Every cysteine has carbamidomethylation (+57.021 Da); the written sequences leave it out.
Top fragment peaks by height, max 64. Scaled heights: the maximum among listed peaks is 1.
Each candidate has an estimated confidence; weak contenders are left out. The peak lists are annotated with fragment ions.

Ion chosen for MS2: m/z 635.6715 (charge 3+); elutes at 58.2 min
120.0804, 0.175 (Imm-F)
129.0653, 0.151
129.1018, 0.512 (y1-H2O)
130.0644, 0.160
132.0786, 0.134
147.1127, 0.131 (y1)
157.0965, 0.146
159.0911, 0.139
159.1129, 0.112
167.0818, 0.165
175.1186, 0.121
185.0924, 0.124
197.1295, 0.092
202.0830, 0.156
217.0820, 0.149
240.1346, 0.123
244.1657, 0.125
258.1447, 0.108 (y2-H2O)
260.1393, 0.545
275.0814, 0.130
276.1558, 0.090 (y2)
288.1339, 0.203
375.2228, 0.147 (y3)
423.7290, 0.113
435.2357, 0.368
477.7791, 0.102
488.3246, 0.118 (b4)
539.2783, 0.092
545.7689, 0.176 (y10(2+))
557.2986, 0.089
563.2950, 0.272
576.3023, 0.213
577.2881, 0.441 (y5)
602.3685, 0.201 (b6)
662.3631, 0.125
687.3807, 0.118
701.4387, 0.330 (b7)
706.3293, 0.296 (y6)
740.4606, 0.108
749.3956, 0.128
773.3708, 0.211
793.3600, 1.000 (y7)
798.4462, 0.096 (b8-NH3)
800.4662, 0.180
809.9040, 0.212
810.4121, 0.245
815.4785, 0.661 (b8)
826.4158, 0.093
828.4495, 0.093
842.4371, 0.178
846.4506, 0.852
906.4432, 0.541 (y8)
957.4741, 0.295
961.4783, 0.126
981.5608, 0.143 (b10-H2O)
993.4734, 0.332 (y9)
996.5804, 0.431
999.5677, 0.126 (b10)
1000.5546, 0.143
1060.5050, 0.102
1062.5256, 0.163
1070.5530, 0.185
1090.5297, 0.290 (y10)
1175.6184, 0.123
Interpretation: KIFVGGVNPSLSESDVEK
Match probability: 99%
Elemental formula: C84H137N21O29; Calculated mass: 1903.9891 Da; Precursor error: +1.9 ppm; Explained intensity: 42%; Backbone bonds with an ion: 12 of 17; Protein: RNA recognition motif-containing protein (TGME49_265530, A0A125YR63); Precursor neutral mass: 1903.993 Da

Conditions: The sample analysed here came from Toxoplasma gondii ME49. Sample conditions: strain: ME49; extract: in-gel tryptic digest. Proteins were cut into peptides with trypsin. Recorded on Orbitrap Eclipse.